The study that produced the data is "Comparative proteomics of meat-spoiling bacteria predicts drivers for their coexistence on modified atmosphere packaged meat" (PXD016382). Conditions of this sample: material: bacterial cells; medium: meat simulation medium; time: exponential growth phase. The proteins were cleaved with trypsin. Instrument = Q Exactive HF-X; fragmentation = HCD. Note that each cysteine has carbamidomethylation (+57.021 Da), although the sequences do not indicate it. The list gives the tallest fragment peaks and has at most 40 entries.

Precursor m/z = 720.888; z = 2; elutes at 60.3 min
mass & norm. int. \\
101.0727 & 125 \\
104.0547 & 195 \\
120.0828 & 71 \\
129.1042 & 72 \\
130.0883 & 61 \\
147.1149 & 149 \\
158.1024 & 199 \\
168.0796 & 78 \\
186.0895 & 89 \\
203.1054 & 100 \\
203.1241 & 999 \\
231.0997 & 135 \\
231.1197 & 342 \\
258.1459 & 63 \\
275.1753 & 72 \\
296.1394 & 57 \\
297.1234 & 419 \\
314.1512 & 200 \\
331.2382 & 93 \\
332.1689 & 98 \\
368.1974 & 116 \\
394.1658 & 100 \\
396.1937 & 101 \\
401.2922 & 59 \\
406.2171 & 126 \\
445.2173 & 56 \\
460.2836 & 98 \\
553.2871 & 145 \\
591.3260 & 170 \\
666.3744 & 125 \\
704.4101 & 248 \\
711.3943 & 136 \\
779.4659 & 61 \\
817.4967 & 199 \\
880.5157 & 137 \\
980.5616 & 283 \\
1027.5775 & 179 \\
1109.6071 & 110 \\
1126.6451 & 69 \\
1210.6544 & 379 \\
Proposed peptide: MVTEYLLMEAIK, 0.99
Modified residues: none | Formula: C65H109N13O19S2 | Calculated mass: 1439.7404 Da | Bonds covered: 9 of 11 | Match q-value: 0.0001 | Residues the ladder does not order: M1-V2, A10-I11
Fragment matches:
203.1241 a2
1210.6544 y10
231.1197 b2
980.5616 y8
704.4101 y6
817.4967 y7
104.0547 M immonium
591.3260 y5
147.1149 y1
231.0997 internal TE
1109.6071 y9
394.1658 internal TEY
203.1054 internal TE-CO
332.1689 b3
460.2836 y4
331.2382 y3
129.1042 y1-H2O
130.0883 y1-NH3
445.2173 internal LMEA
Probable co-eluting peptide: QGQVFTILFMQK [z=2] - b2 186.0895, y2 275.1753, b3 314.1512, y3 406.2171, y4 553.2871, y5 666.3744, y8 1027.5775, y9 1126.6451